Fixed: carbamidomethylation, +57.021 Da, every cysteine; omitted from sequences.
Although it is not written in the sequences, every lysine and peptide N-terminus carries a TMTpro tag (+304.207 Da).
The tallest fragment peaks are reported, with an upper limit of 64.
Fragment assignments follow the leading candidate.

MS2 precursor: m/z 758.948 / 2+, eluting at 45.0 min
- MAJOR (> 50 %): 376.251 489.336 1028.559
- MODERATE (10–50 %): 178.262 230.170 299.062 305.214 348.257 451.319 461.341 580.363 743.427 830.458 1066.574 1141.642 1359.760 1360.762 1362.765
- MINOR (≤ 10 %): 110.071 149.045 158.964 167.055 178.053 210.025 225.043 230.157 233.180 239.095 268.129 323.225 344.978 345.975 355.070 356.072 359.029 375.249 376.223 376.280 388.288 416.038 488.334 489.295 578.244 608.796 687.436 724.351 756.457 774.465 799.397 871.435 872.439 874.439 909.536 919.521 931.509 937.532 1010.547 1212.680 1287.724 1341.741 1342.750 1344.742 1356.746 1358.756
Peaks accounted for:
  451.319 y1+
  580.363 y2+
  743.427 y3+
  830.458 y4+
  931.509 y5+
  1028.559 y6+
  1141.642 y7+
  376.251 b1+
  489.336 b2+
  687.436 b4+
  774.465 b5+
  937.532 b6+
  1066.574 b7+
  1010.547 y6-H2O+
  756.457 b5-H2O+
  919.521 b6-H2O+
  348.257 a1+
  461.341 a2+
  909.536 a6+
  578.244 internal-PTSYE
  305.214 tag ion
Rank 1: ALPTSYEK
Match confidence: near certain, 99%
PTMs: only the fixed ones
Formula: C57[13C]14H115N11[15N]4O20
Calculated mass: 1515.8794 Da
Backbone bonds with an ion: 7 of 7
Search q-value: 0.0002

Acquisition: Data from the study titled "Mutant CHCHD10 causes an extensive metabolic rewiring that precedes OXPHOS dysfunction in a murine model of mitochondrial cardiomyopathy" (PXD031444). The sample was obtained from Mus musculus. Sample conditions: material: heart. The protease here was trypsin. MS/MS on Orbitrap Fusion Lumos, fragmentation by HCD.